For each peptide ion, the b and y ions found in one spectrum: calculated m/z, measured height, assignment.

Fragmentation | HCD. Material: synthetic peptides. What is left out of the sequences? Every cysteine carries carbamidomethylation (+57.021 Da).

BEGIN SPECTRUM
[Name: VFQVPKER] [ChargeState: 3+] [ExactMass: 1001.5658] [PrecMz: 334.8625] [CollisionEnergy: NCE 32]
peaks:
175.119:23 [y1+]
265.158:14 [y4++]
304.162:5 [y2+]
314.692:1 [y5++]
375.203:2 [b3+]
432.257:7 [y3+]
452.256:2 [y7++]
529.309:100 [y4+]
628.378:36 [y5+]
756.436:6 [y6+]
END SPECTRUM

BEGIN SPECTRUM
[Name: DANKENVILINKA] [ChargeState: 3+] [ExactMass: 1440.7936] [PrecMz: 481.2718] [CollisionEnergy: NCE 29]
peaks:
187.071:9 [b2+]
218.150:18 [y2+]
223.142:1 [y4++]
279.684:6 [y5++]
332.193:38 [y3+]
336.226:6 [y6++]
336.651:10 [b6++]
386.185:9 [b7++]
429.209:3 [b4+]
442.727:2 [b8++]
445.277:46 [y4+]
558.252:6 [b5+]
558.361:100 [y5+]
628.372:7 [y11++]
671.445:22 [y6+]
672.295:60 [b6+]
771.363:85 [b7+]
884.447:10 [b8+]
997.531:1 [b9+]
END SPECTRUM

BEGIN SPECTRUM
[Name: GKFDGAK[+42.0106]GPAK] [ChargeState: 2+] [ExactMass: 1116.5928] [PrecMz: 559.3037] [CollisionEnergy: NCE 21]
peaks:
147.113:8 [y1+]
186.124:61 [b2+]
333.192:16 [b3+]
372.224:14 [y4+]
448.219:27 [b4+]
466.745:3 [y9++]
530.793:8 [y10++]
542.330:7 [y5+]
576.278:7 [b6+]
613.367:3 [y6+]
670.388:37 [y7+]
746.383:14 [b7+]
785.415:39 [y8+]
803.405:3 [b8+]
932.484:100 [y9+]
971.495:13 [b10+]
END SPECTRUM

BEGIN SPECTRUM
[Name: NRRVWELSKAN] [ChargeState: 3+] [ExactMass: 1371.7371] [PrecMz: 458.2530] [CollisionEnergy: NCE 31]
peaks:
133.061:58 [y1+]
204.098:12 [y2+]
214.130:5 [b3++]
332.193:3 [y3+]
356.704:4 [b5++]
419.225:5 [y4+]
421.225:16 [b6++]
477.767:10 [b7++]
521.283:39 [b8++]
532.309:7 [y5+]
585.331:100 [b9++]
620.849:35 [b10++]
629.854:14 [y10++]
661.352:4 [y6+]
END SPECTRUM